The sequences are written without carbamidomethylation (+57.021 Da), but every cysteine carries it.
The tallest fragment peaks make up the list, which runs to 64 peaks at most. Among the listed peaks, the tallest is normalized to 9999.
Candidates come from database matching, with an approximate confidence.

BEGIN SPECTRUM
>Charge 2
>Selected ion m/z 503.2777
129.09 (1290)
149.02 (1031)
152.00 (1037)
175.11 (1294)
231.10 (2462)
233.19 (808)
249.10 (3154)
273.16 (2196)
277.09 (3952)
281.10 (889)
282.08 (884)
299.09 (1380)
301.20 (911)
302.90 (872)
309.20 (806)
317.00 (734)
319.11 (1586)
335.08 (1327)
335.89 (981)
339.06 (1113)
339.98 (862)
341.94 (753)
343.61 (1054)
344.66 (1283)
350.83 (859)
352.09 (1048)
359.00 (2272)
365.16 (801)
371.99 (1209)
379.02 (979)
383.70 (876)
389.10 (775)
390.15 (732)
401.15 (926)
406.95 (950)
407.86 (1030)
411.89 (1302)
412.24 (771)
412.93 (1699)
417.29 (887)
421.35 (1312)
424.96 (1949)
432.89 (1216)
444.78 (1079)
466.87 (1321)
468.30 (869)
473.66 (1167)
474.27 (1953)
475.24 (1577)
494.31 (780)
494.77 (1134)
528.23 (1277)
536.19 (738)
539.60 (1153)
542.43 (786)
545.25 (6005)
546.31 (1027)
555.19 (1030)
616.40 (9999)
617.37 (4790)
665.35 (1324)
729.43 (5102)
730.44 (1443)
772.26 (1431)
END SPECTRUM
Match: EFIAAGNKR, 99%
Molecular formula: C44H72N14O13; Share of listed intensity explained: 43%; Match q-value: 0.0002; From protein: Phycobilisome protein (Tery_0998, Q117E8); Location: 29-37; Precursor neutral mass: 1004.541 Da; Stretches of unproven order: E1-F2, N7-K8
Annotation:
175.11 y(1)
417.29 y(3)
474.27 y(4)
545.25 y(5)
273.16 y(5)²⁺
616.40 y(6)
729.43 y(7)
277.09 b(2)
390.15 b(3)
249.10 a(2)
494.31 p-H2O²⁺
546.31 y(5) M+1
617.37 y(6) M+1
730.44 y(7) M+1

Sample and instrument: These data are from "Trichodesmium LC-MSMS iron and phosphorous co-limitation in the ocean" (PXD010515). Organism: Trichodesmium erythraeum IMS101. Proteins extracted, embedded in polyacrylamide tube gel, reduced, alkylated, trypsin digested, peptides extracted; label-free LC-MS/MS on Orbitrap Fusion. The sample: strain: IMS101. Digest: trypsin. The mass spectrometer used for acquisition was Orbitrap Fusion. Expect fragment mass errors of up to 0.5 m/z.